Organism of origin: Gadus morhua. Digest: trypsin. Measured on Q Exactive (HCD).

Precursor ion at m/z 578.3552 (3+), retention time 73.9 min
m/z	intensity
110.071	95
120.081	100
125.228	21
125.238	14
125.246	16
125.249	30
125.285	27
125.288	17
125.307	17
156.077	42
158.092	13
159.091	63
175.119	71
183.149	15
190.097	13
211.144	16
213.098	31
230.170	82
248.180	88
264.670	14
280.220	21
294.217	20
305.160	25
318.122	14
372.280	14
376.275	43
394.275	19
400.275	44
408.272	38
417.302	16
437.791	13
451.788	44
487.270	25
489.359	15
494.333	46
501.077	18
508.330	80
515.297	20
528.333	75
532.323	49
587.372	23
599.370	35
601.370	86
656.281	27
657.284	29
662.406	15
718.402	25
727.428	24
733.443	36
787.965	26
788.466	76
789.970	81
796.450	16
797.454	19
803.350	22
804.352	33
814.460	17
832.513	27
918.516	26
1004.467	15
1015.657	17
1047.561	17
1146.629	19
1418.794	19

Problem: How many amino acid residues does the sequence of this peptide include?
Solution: Residue count: 10.

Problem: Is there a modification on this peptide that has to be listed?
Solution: Yes, the peptide is modified: a TMT 6/10/11-plex tag on the N-terminus and a TMT 6/10/11-plex tag on K1.

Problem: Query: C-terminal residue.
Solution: The residue is arginine (R).

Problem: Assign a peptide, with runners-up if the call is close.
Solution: {"(+229.16)-K(+229.16)VESLWPIFR": "99%"}

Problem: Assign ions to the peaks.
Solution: 120.081 immonium F, 601.370 b6++, 230.170 tag ion, 508.330 b5++, 175.119 y1+, 159.091 immonium W, 532.323 y4+, 451.788 b4++, 408.272 b3++, 918.516 y7+, 718.402 y5+, 305.160 y2-NH3+, 294.217 b1++, 515.297 y4-NH3+, 1146.629 y9+, 814.460 y6-NH3+, 1047.561 y8+, 1015.657 b5+, 158.092 y1-NH3+
Likely also present: (+229.16)-GIQAQSLFSSFC(+57.02)R [z=3] - 400.275 b2+, 528.333 b3+, 599.370 b4+, 656.281 y5+, 727.428 b5+, 803.350 y6+